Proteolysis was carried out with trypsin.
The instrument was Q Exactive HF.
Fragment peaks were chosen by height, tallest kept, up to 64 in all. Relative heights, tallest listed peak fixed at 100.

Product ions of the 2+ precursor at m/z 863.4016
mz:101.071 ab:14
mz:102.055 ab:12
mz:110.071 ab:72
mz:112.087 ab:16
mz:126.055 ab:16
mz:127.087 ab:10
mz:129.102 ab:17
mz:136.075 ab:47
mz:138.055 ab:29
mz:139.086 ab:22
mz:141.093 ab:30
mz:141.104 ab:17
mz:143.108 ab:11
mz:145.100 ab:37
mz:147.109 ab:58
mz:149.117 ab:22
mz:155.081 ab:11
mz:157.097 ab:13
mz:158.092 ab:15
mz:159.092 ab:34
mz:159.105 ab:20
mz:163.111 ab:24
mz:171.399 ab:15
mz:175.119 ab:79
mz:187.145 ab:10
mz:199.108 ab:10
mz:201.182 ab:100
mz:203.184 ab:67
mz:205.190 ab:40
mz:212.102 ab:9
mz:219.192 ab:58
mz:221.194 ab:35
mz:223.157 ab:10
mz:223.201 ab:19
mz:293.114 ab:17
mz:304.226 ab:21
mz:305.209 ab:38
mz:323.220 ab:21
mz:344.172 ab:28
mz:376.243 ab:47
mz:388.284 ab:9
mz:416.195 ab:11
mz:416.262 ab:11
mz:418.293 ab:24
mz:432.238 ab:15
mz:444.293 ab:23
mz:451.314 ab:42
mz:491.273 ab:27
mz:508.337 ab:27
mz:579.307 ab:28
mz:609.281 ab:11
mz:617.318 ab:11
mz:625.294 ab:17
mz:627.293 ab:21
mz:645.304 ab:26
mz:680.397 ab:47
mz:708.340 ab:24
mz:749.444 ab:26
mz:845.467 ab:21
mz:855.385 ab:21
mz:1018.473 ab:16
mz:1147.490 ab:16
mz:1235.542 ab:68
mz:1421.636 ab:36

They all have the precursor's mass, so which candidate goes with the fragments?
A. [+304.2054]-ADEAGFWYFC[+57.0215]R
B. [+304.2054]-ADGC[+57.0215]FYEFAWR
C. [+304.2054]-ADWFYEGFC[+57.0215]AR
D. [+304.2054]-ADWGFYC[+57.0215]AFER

B, namely [+304.2054]-ADGC[+57.0215]FYEFAWR.

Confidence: very strong, 99%
Labelled peaks: {"102.06": "imm(E)", "112.09": "imm(R-NH3)", "136.08": "imm(Y)", "158.09": "y1-NH3", "159.09": "imm(W)", "175.12": "y1", "344.17": "y2-NH3", "376.24": "b1", "432.24": "y3", "491.27": "b2", "579.31": "y4", "708.34": "b4", "855.39": "b5", "1018.47": "b6", "1147.49": "b7", "1235.54": "y9"}